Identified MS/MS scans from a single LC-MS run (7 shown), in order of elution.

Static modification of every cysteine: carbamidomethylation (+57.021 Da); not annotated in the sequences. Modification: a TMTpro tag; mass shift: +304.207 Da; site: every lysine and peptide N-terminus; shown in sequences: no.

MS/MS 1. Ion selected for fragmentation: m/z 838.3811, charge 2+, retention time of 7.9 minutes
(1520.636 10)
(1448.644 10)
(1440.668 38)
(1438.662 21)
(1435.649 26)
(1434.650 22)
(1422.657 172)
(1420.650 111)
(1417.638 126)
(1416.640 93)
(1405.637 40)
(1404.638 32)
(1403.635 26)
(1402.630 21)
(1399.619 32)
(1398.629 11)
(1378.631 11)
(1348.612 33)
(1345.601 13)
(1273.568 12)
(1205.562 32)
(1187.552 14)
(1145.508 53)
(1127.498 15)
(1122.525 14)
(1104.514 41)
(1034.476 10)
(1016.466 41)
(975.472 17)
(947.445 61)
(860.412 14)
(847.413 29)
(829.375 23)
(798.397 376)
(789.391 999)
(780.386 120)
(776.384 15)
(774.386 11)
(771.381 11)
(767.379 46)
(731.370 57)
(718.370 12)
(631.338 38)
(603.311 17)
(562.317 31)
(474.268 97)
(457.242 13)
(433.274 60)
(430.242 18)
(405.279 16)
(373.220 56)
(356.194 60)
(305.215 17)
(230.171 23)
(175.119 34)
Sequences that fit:
* QES[+79.9663]SEQETPTR (prob. 98%)
Source protein: Spectrin beta chain (Sptbn4, Q8VIE5)
Residues: 2299-2309
Protein's organism: Mus musculus
Observed mass: 1674.748 Da
Marked peaks:
(1520.636 10) <?>
(1448.644 10) <?>
(1440.668 38) <?>
(1438.662 21) <?>
(1435.649 26) <?>
(1434.650 22) <?>
(1422.657 172) <?>
(1420.650 111) <?>
(1417.638 126) <?>
(1416.640 93) <?>
(1405.637 40) <?>
(1404.638 32) <?>
(1403.635 26) <?>
(1402.630 21) <?>
(1399.619 32) <?>
(1398.629 11) <?>
(1378.631 11) <?>
(1348.612 33) <?>
(1345.601 13) <?>
(1273.568 12) <?>
(1205.562 32) <b8-H3PO4>
(1187.552 14) <?>
(1145.508 53) <y10-H3PO4>
(1127.498 15) <?>
(1122.525 14) <?>
(1104.514 41) <b7-H3PO4>
(1034.476 10) <?>
(1016.466 41) <y9-H3PO4>
(975.472 17) <b6-H3PO4>
(947.445 61) <y8>
(860.412 14) <y7>
(847.413 29) <b5-H3PO4>
(829.375 23) <precursor-H2O(2+)>
(798.397 376) <?>
(789.391 999) <precursor-H3PO4(2+)>
(780.386 120) <?>
(776.384 15) <?>
(774.386 11) <?>
(771.381 11) <?>
(767.379 46) <?>
(731.370 57) <y6>
(718.370 12) <b4-H3PO4>
(631.338 38) <b3-H3PO4>
(603.311 17) <y5>
(562.317 31) <b2>
(474.268 97) <y4>
(457.242 13) <y4-NH3>
(433.274 60) <b1>
(430.242 18) <?>
(405.279 16) <a1>
(373.220 56) <y3>
(356.194 60) <y3-NH3>
(305.215 17) <intact tag>
(230.171 23) <?>
(175.119 34) <y1>

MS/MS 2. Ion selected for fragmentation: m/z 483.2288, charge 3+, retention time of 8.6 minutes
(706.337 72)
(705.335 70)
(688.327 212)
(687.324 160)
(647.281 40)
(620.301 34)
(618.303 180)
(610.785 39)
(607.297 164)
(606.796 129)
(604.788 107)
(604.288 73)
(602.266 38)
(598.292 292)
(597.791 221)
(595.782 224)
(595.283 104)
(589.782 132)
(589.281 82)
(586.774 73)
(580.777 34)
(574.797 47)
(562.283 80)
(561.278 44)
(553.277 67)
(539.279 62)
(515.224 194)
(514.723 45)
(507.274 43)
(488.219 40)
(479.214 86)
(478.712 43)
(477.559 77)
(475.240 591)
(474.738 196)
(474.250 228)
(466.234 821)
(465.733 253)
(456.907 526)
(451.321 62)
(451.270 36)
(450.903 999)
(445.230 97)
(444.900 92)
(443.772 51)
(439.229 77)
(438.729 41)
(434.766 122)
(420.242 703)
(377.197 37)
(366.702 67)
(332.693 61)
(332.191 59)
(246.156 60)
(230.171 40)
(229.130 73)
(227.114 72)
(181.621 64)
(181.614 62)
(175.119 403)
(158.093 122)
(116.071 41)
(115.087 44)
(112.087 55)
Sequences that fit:
* DSRS[+79.9663]GSPMAR (prob. 98%)
Source protein: Myelin basic protein (Mbp, P04370)
Residues: 240-249
Protein's organism: Mus musculus
Observed mass: 1446.665 Da
Marked peaks:
(706.337 72) <?>
(705.335 70) <?>
(688.327 212) <?>
(687.324 160) <y7-H3PO4>
(647.281 40) <?>
(620.301 34) <?>
(618.303 180) <y6>
(610.785 39) <?>
(607.297 164) <?>
(606.796 129) <?>
(604.788 107) <?>
(604.288 73) <?>
(602.266 38) <?>
(598.292 292) <?>
(597.791 221) <?>
(595.782 224) <?>
(595.283 104) <?>
(589.782 132) <?>
(589.281 82) <?>
(586.774 73) <?>
(580.777 34) <?>
(574.797 47) <?>
(562.283 80) <?>
(561.278 44) <y5>
(553.277 67) <?>
(539.279 62) <?>
(515.224 194) <?>
(514.723 45) <y9(2+)>
(507.274 43) <b2>
(488.219 40) <?>
(479.214 86) <?>
(478.712 43) <b6-H2O(2+)>
(477.559 77) <?>
(475.240 591) <?>
(474.738 196) <?>
(474.250 228) <y4>
(466.234 821) <?>
(465.733 253) <y9-H3PO4(2+)>
(456.907 526) <?>
(451.321 62) <?>
(451.270 36) <?>
(450.903 999) <?>
(445.230 97) <?>
(444.900 92) <?>
(443.772 51) <?>
(439.229 77) <?>
(438.729 41) <b6-H3PO4(2+)>
(434.766 122) <?>
(420.242 703) <b1>
(377.197 37) <y3>
(366.702 67) <b4-H3PO4(2+)>
(332.693 61) <?>
(332.191 59) <b3(2+)>
(246.156 60) <y2>
(230.171 40) <?>
(229.130 73) <y2-NH3>
(227.114 72) <?>
(181.621 64) <?>
(181.614 62) <?>
(175.119 403) <y1>
(158.093 122) <y1-NH3>
(116.071 41) <?>
(115.087 44) <?>
(112.087 55) <immonium R-NH3>

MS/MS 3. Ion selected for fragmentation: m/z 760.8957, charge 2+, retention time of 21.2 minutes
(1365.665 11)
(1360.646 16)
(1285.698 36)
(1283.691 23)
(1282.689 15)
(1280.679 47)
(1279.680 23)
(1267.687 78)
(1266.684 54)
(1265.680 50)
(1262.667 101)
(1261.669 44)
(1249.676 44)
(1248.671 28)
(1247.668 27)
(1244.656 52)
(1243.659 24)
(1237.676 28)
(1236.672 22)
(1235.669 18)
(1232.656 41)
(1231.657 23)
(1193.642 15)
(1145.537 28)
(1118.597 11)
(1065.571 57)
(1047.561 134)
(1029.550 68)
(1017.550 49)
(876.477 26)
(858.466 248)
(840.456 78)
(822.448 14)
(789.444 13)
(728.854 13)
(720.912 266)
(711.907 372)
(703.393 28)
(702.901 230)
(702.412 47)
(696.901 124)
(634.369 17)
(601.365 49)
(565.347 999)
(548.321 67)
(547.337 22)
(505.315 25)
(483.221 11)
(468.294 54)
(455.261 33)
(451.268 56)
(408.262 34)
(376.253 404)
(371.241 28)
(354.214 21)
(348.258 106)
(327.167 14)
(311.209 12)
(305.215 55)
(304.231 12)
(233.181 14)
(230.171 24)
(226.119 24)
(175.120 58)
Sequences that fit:
* APQTSS[+79.9663]PPPVR (prob. 99%)
Source protein: Serine/arginine repetitive matrix protein 1 (Srrm1, Q52KI8)
Residues: 709-719
Protein's organism: Mus musculus
Observed mass: 1519.777 Da
Marked peaks:
(1365.665 11) <?>
(1360.646 16) <?>
(1285.698 36) <?>
(1283.691 23) <?>
(1282.689 15) <?>
(1280.679 47) <?>
(1279.680 23) <?>
(1267.687 78) <?>
(1266.684 54) <?>
(1265.680 50) <?>
(1262.667 101) <?>
(1261.669 44) <?>
(1249.676 44) <?>
(1248.671 28) <?>
(1247.668 27) <?>
(1244.656 52) <?>
(1243.659 24) <?>
(1237.676 28) <?>
(1236.672 22) <?>
(1235.669 18) <?>
(1232.656 41) <?>
(1231.657 23) <?>
(1193.642 15) <?>
(1145.537 28) <y10>
(1118.597 11) <?>
(1065.571 57) <?>
(1047.561 134) <y10-H3PO4>
(1029.550 68) <?>
(1017.550 49) <?>
(876.477 26) <?>
(858.466 248) <b6-H3PO4>
(840.456 78) <?>
(822.448 14) <y8-H3PO4>
(789.444 13) <b5>
(728.854 13) <?>
(720.912 266) <?>
(711.907 372) <precursor-H3PO4(2+)>
(703.393 28) <?>
(702.901 230) <?>
(702.412 47) <b4>
(696.901 124) <?>
(634.369 17) <y6-H3PO4>
(601.365 49) <b3>
(565.347 999) <y5>
(548.321 67) <y5-NH3>
(547.337 22) <?>
(505.315 25) <?>
(483.221 11) <?>
(468.294 54) <y4>
(455.261 33) <?>
(451.268 56) <y4-NH3>
(408.262 34) <?>
(376.253 404) <b1>
(371.241 28) <y3>
(354.214 21) <y3-NH3>
(348.258 106) <a1>
(327.167 14) <PQT internal>
(311.209 12) <?>
(305.215 55) <intact tag>
(304.231 12) <?>
(233.181 14) <?>
(230.171 24) <?>
(226.119 24) <PQ internal>
(175.120 58) <y1>

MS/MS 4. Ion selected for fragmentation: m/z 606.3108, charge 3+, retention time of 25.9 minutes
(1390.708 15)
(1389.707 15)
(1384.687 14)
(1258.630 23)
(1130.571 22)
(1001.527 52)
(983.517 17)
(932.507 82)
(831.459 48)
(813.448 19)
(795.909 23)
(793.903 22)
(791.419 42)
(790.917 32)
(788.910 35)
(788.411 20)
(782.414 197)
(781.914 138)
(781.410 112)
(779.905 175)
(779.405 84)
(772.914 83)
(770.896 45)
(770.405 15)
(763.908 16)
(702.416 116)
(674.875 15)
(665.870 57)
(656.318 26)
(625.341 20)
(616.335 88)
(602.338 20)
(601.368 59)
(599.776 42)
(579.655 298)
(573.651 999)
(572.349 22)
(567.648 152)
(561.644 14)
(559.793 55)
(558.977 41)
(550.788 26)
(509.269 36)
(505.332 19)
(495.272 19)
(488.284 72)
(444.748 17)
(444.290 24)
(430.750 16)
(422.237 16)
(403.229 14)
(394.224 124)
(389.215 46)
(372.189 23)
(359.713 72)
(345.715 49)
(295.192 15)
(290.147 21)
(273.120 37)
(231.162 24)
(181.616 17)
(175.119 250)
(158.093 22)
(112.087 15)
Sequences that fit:
* RQES[+79.9663]TETLVVDR (prob. 95%)
Source protein: TRAF3-interacting protein 1 (Traf3ip1, Q149C2)
Residues: 406-417
Protein's organism: Mus musculus
Observed mass: 1815.911 Da
Marked peaks:
(1390.708 15) <?>
(1389.707 15) <?>
(1384.687 14) <?>
(1258.630 23) <y11-H3PO4>
(1130.571 22) <y10-H3PO4>
(1001.527 52) <y9-H3PO4>
(983.517 17) <?>
(932.507 82) <y8>
(831.459 48) <y7>
(813.448 19) <y7-H2O>
(795.909 23) <?>
(793.903 22) <?>
(791.419 42) <?>
(790.917 32) <?>
(788.910 35) <?>
(788.411 20) <?>
(782.414 197) <?>
(781.914 138) <?>
(781.410 112) <?>
(779.905 175) <?>
(779.405 84) <?>
(772.914 83) <b11-H3PO4(2+)>
(770.896 45) <?>
(770.405 15) <?>
(763.908 16) <?>
(702.416 116) <y6>
(674.875 15) <?>
(665.870 57) <b9-H3PO4(2+)>
(656.318 26) <b8-H2O(2+)>
(625.341 20) <?>
(616.335 88) <b8-H3PO4(2+)>
(602.338 20) <?>
(601.368 59) <y5>
(599.776 42) <b7-H2O(2+)>
(579.655 298) <?>
(573.651 999) <precursor-H3PO4(3+)>
(572.349 22) <b2-NH3>
(567.648 152) <?>
(561.644 14) <?>
(559.793 55) <b7-H3PO4(2+)>
(558.977 41) <?>
(550.788 26) <?>
(509.269 36) <b6-H3PO4(2+)>
(505.332 19) <?>
(495.272 19) <?>
(488.284 72) <y4>
(444.748 17) <b5-H3PO4(2+)>
(444.290 24) <?>
(430.750 16) <?>
(422.237 16) <?>
(403.229 14) <?>
(394.224 124) <b4-H3PO4(2+)>
(389.215 46) <y3>
(372.189 23) <y3-NH3>
(359.713 72) <b3(2+)>
(345.715 49) <?>
(295.192 15) <b2(2+)>
(290.147 21) <y2>
(273.120 37) <y2-NH3>
(231.162 24) <b1(2+)>
(181.616 17) <?>
(175.119 250) <y1>
(158.093 22) <y1-NH3>
(112.087 15) <immonium R-NH3>

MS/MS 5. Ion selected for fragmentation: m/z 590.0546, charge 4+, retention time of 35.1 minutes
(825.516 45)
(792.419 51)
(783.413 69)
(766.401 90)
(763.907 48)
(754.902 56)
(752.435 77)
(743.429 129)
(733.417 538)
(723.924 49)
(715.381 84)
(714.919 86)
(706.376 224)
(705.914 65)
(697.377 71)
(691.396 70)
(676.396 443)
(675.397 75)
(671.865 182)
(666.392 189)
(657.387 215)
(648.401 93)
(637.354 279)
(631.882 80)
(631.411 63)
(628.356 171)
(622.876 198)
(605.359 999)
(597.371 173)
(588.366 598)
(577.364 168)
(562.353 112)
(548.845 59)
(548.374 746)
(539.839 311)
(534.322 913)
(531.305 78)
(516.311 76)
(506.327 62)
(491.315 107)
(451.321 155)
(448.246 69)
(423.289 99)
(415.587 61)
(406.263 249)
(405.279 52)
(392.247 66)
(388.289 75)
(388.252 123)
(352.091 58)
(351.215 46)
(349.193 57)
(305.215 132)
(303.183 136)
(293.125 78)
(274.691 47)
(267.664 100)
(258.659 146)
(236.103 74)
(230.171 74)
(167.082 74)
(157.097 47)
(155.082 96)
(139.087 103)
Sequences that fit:
* TQAAGPSS[+79.9663]PPRPPT[+79.9663]PK (prob. 85%)
* TQAAGPS[+79.9663]SPPRPPT[+79.9663]PK (prob. 10%)
Source protein: DNA repair protein XRCC1 (Xrcc1, Q60596)
Residues: 439-454
Protein's organism: Mus musculus
Observed mass: 2356.189 Da
Marked peaks, taking the likeliest candidate:
(825.516 45) <y5-H3PO4>
(792.419 51) <y12-H3PO4(2+)>
(783.413 69) <?>
(766.401 90) <?>
(763.907 48) <y11-H3PO4(2+)>
(754.902 56) <?>
(752.435 77) <?>
(743.429 129) <?>
(733.417 538) <b5>
(723.924 49) <?>
(715.381 84) <y10-H3PO4(2+)>
(714.919 86) <?>
(706.376 224) <?>
(705.914 65) <?>
(697.377 71) <?>
(691.396 70) <?>
(676.396 443) <b4>
(675.397 75) <?>
(671.865 182) <y9-H3PO4(2+)>
(666.392 189) <?>
(657.387 215) <?>
(648.401 93) <a4>
(637.354 279) <y8(2+)>
(631.882 80) <?>
(631.411 63) <y3-H3PO4>
(628.356 171) <?>
(622.876 198) <?>
(605.359 999) <b3>
(597.371 173) <?>
(588.366 598) <y8-H3PO4(2+)>
(577.364 168) <a3>
(562.353 112) <?>
(548.845 59) <?>
(548.374 746) <y2>
(539.839 311) <y7-H3PO4(2+)>
(534.322 913) <b2>
(531.305 78) <?>
(516.311 76) <b2-H2O>
(506.327 62) <a2>
(491.315 107) <y6-H3PO4(2+)>
(451.321 155) <y1>
(448.246 69) <?>
(423.289 99) <?>
(415.587 61) <?>
(406.263 249) <b1>
(405.279 52) <?>
(392.247 66) <?>
(388.289 75) <?>
(388.252 123) <?>
(352.091 58) <PSS[+79.9663] internal>
(351.215 46) <PPR internal>
(349.193 57) <?>
(305.215 132) <intact tag>
(303.183 136) <?>
(293.125 78) <?>
(274.691 47) <y2(2+)>
(267.664 100) <?>
(258.659 146) <?>
(236.103 74) <?>
(230.171 74) <?>
(167.082 74) <?>
(157.097 47) <?>
(155.082 96) <GP internal>
(139.087 103) <?>

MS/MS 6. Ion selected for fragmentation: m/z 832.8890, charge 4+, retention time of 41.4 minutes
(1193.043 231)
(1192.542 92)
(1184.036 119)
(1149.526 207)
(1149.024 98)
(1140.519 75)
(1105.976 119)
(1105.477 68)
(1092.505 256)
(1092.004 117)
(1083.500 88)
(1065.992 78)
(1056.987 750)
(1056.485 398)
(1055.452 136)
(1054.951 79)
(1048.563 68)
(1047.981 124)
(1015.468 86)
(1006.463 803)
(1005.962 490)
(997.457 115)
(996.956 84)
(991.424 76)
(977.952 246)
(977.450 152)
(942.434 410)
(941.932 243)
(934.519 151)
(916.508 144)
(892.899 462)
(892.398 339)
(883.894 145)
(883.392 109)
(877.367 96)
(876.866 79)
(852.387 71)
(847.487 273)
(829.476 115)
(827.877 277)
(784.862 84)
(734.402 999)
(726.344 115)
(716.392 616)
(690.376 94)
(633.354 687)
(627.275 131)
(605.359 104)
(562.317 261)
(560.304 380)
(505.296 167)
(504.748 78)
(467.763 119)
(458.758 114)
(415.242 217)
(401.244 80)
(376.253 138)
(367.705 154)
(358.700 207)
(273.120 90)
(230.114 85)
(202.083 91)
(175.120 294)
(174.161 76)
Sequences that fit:
* AEGATLSNATGAVESTSQAGDRGS[+79.9663]VSSYDR (prob. 90%)
Source protein: Protein kinase C and casein kinase substrate in neurons protein 1 (Pacsin1, Q61644)
Residues: 320-349
Protein's organism: Mus musculus
Observed mass: 3327.527 Da
Marked peaks:
(1193.043 231) <y24-H3PO4(2+) 13C>
(1192.542 92) <y24-H3PO4(2+)>
(1184.036 119) <?>
(1149.526 207) <y23-H3PO4(2+) 13C>
(1149.024 98) <y23-H3PO4(2+)>
(1140.519 75) <?>
(1105.976 119) <y21(2+) 13C>
(1105.477 68) <y21(2+)>
(1092.505 256) <y22-H3PO4(2+) 13C>
(1092.004 117) <y22-H3PO4(2+)>
(1083.500 88) <?>
(1065.992 78) <?>
(1056.987 750) <y21-H3PO4(2+) 13C>
(1056.485 398) <y21-H3PO4(2+)>
(1055.452 136) <y20(2+) 13C>
(1054.951 79) <y20(2+)>
(1048.563 68) <b8>
(1047.981 124) <?>
(1015.468 86) <?>
(1006.463 803) <y20-H3PO4(2+) 13C>
(1005.962 490) <y20-H3PO4(2+)>
(997.457 115) <?>
(996.956 84) <?>
(991.424 76) <?>
(977.952 246) <y19-H3PO4(2+) 13C>
(977.450 152) <y19-H3PO4(2+)>
(942.434 410) <y18-H3PO4(2+) 13C>
(941.932 243) <y18-H3PO4(2+)>
(934.519 151) <b7>
(916.508 144) <b7-H2O>
(892.899 462) <y17-H3PO4(2+) 13C>
(892.398 339) <y17-H3PO4(2+)>
(883.894 145) <?>
(883.392 109) <?>
(877.367 96) <y16(2+) 13C>
(876.866 79) <y16(2+)>
(852.387 71) <y8-H3PO4>
(847.487 273) <b6>
(829.476 115) <b6-H2O>
(827.877 277) <y16-H3PO4(2+)>
(784.862 84) <?>
(734.402 999) <b5>
(726.344 115) <y6>
(716.392 616) <b5-H2O>
(690.376 94) <?>
(633.354 687) <b4>
(627.275 131) <y5>
(605.359 104) <a4>
(562.317 261) <b3>
(560.304 380) <?>
(505.296 167) <b2>
(504.748 78) <y9-H3PO4(2+)>
(467.763 119) <?>
(458.758 114) <?>
(415.242 217) <?>
(401.244 80) <?>
(376.253 138) <b1>
(367.705 154) <?>
(358.700 207) <?>
(273.120 90) <y2-NH3>
(230.114 85) <GAT internal>
(202.083 91) <SN internal>
(175.120 294) <y1>
(174.161 76) <?>

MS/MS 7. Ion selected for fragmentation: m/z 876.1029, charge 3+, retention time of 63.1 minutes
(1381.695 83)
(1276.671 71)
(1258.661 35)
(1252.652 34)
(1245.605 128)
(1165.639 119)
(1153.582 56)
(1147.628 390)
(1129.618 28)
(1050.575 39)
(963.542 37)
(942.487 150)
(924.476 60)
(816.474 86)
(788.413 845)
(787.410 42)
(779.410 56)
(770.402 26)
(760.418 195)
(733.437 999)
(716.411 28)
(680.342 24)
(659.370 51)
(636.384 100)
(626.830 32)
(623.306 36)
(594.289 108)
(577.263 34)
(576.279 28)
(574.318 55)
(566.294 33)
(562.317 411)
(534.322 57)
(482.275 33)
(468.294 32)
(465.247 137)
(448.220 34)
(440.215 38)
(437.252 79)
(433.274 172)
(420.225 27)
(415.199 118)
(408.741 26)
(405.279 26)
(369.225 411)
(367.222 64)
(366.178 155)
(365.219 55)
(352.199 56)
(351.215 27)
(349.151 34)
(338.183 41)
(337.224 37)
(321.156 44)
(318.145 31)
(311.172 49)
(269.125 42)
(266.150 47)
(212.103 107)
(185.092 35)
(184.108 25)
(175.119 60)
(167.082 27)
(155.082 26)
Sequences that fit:
* QEPEPGPNVEPSFT[+79.9663]PPAVPPR (prob. 99%)
Source protein: Microtubule-associated protein 1A (Map1a, Q9QYR6)
Residues: 2018-2038
Protein's organism: Mus musculus
Observed mass: 2625.287 Da
Marked peaks:
(1381.695 83) <b10>
(1276.671 71) <y12-H3PO4>
(1258.661 35) <?>
(1252.652 34) <b9>
(1245.605 128) <y11>
(1165.639 119) <?>
(1153.582 56) <b8>
(1147.628 390) <y11-H3PO4>
(1129.618 28) <?>
(1050.575 39) <y10-H3PO4>
(963.542 37) <y9-H3PO4>
(942.487 150) <b6>
(924.476 60) <b6-H2O>
(816.474 86) <y8-H3PO4>
(788.413 845) <b4>
(787.410 42) <?>
(779.410 56) <?>
(770.402 26) <b4-H2O>
(760.418 195) <a4>
(733.437 999) <y7>
(716.411 28) <y7-NH3>
(680.342 24) <?>
(659.370 51) <b3>
(636.384 100) <y6>
(626.830 32) <?>
(623.306 36) <y11(2+)>
(594.289 108) <PGPNVE internal>
(577.263 34) <?>
(576.279 28) <?>
(574.318 55) <y11-H3PO4(2+)>
(566.294 33) <?>
(562.317 411) <b2>
(534.322 57) <a2>
(482.275 33) <y9-H3PO4(2+)>
(468.294 32) <y4>
(465.247 137) <PGPNV internal>
(448.220 34) <?>
(440.215 38) <PNVE internal>
(437.252 79) <?>
(433.274 172) <b1>
(420.225 27) <?>
(415.199 118) <?>
(408.741 26) <y8-H3PO4(2+)>
(405.279 26) <a1>
(369.225 411) <y3>
(367.222 64) <y7(2+)>
(366.178 155) <PGPN internal>
(365.219 55) <PPAV internal>
(352.199 56) <y3-NH3>
(351.215 27) <y3-H2O>
(349.151 34) <?>
(338.183 41) <?>
(337.224 37) <?>
(321.156 44) <?>
(318.145 31) <?>
(311.172 49) <PNV internal>
(269.125 42) <GPN internal>
(266.150 47) <PPA internal>
(212.103 107) <PN internal>
(185.092 35) <PS internal>
(184.108 25) <PN-CO internal>
(175.119 60) <y1>
(167.082 27) <PS-H2O internal>
(155.082 26) <PG internal>

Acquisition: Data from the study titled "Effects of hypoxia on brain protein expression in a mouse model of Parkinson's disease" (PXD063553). The sample was taken from Mus musculus. Sample details: strain: C57BL/6J; material: substantia nigra; extract: phosphopeptide enrichment (Fe-NTA); method: TMTpro multiplex, Orbitrap LC-MS/MS; mixed conditions: alpha-synuclein monomer or preformed fibril injection, normoxia (21% oxygen) or hypoxia (11% oxygen). Digestion: trypsin. Note that fragmentation was by HCD.